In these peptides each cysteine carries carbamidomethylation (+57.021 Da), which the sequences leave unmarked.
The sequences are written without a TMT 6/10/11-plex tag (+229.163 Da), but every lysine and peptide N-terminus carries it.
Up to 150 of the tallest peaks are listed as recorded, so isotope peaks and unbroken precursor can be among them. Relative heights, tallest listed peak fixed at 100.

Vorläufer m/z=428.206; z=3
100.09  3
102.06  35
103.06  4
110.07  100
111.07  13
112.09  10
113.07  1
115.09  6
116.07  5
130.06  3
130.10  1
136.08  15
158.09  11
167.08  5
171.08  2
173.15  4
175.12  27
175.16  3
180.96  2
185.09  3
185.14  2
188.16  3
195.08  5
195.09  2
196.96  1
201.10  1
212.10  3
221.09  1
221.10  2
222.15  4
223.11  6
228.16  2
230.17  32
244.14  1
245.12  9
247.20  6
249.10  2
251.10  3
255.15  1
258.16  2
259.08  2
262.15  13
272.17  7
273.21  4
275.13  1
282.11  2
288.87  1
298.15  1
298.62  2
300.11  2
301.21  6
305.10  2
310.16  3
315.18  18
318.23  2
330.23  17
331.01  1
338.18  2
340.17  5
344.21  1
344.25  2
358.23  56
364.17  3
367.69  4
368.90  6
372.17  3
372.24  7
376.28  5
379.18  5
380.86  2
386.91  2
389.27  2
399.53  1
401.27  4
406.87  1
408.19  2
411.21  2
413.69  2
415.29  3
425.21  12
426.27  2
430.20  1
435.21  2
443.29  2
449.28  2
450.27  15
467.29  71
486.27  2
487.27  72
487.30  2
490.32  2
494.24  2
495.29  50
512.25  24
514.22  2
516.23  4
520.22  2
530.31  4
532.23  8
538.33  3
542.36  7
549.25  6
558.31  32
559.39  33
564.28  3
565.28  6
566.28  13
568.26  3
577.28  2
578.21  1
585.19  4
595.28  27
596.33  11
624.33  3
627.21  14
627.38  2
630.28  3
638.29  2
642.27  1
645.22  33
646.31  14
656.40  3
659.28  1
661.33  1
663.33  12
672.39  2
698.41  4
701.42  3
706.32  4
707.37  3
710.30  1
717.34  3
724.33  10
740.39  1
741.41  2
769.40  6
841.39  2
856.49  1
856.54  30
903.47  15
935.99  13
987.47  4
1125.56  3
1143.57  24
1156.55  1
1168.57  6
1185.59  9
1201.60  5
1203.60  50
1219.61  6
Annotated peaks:
mz,ion
175.12,y1
262.15,y2
425.21,y3
512.25,y4
659.28,y5
358.23,b1
495.29,b2
624.33,b3
158.09,y1-17
244.14,y2-18
245.12,y2-17
408.19,y3-17
494.24,y4-18
595.28,y5-64
724.33,y6-64
707.37,b4-64
330.23,a1
467.29,a2
596.33,a3
406.87,prec-64^3+
102.06,E immonium
110.07,H immonium
112.09,R-17 immonium
136.08,Y immonium
230.17,whole tag
103.06,E immonium isotope
111.07,H immonium isotope
Proposed peptide: QHEM(+15.99)SYSR, probability 99%
From protein: Large ribosomal subunit protein bL20 (rplT, P66107)
Position in protein: 71-78
Measured neutral mass: 1281.596 Da

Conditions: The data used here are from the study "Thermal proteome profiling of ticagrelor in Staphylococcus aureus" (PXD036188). Species: Staphylococcus aureus. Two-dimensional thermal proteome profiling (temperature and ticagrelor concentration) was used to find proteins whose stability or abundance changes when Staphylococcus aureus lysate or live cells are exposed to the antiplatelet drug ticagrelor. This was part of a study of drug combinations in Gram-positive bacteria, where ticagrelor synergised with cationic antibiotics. Experimental condition: tmt mix: ticagrelor doses and temperatures (2D thermal proteome profiling). Proteins were cut into peptides with trypsin. Instrument for these spectra: Q Exactive.